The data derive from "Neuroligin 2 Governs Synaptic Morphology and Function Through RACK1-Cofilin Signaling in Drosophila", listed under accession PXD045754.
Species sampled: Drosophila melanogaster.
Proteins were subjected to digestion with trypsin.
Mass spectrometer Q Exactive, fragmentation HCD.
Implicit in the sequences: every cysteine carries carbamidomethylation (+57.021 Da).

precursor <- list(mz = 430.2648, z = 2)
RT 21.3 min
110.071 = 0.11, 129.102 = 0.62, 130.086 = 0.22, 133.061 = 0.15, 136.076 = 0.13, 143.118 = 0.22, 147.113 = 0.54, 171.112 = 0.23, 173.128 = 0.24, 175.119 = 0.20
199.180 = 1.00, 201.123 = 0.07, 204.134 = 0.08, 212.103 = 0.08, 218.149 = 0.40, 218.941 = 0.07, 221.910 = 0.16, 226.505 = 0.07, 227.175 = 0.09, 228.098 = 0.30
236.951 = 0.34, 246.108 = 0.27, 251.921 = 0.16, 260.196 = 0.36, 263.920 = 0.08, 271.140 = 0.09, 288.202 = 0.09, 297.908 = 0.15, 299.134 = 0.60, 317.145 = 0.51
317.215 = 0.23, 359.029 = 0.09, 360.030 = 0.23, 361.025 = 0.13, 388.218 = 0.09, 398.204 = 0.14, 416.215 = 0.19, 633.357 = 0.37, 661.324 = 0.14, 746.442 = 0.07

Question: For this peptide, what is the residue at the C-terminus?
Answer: Lysine (K)

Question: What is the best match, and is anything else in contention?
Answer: IISGTAVAK
Confidence in the match: 99%

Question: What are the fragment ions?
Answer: {"y1 +K": 147.113, "y2 +A": 218.149, "y3 +V": 317.215, "y7": 633.357, "y8 +I": 746.442, "b2 +II": 227.175, "y1-H2O": 129.102, "y1-NH3": 130.086, "y2-NH3": 201.123, "a2": 199.180, "int. SGT-H2O": 228.098, "int. SGT": 246.108, "int. SGTA": 317.145}